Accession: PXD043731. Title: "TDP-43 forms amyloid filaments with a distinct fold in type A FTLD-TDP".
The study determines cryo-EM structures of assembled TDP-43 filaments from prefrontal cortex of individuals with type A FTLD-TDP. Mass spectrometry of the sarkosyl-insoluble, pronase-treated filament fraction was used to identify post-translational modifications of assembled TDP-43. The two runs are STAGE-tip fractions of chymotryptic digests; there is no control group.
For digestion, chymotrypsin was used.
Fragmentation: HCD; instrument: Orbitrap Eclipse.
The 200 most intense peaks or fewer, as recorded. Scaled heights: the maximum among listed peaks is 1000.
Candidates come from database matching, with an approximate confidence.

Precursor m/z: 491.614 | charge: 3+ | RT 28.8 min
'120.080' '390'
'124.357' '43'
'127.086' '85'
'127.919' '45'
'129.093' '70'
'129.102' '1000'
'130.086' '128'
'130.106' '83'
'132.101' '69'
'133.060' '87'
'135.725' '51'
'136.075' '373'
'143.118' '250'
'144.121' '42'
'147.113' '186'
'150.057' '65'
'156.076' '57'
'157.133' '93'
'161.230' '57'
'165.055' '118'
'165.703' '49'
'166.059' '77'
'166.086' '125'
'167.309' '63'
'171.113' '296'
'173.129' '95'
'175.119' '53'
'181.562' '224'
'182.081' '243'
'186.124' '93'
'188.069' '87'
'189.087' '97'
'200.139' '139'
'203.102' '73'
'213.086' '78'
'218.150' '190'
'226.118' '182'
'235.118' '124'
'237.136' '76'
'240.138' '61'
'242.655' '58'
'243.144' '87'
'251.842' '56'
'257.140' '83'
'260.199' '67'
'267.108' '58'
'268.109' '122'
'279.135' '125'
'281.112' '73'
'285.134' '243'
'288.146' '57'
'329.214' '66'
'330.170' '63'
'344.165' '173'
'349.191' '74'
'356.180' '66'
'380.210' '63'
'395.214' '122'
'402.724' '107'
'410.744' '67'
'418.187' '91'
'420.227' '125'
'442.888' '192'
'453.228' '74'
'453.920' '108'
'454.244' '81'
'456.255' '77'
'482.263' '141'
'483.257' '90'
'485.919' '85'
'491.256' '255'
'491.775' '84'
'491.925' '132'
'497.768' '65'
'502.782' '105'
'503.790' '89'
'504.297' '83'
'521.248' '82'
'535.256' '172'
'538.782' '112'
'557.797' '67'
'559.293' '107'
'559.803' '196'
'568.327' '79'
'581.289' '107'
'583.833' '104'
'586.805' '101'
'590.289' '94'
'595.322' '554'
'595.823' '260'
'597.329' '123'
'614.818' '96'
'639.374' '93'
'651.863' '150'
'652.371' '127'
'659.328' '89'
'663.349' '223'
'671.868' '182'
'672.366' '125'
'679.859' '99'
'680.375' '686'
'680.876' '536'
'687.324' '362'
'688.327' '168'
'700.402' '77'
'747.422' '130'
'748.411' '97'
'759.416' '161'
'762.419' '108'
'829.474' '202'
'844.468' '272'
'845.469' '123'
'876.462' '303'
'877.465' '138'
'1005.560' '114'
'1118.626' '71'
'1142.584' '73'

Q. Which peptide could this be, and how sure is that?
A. LGLANKNVKDAMAK (prob. 99%)

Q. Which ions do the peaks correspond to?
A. y1-18 = 129.10; y1-17 = 130.09; y1-18 13C = 130.11; a2 = 143.12; a2 13C = 144.12; y1 = 147.11; b2 = 171.11; y2-18 = 200.14; y2 = 218.15; y3 = 349.19; y4 = 420.23; y13^3+ = 453.92; int NKNV = 456.26; y9^2+ = 502.78; y5 = 535.26; y10^2+ = 559.80; y11-17^2+ = 586.81; y11^2+ = 595.32; y11^2+ 13C = 595.82; y12^2+ = 651.86; y6 = 663.35; y13-17^2+ = 671.87; y13-17^2+ 13C = 672.37; y13^2+ = 680.38; y13^2+ 13C = 680.88; y7 = 762.42; y8 = 876.46; y8 13C = 877.47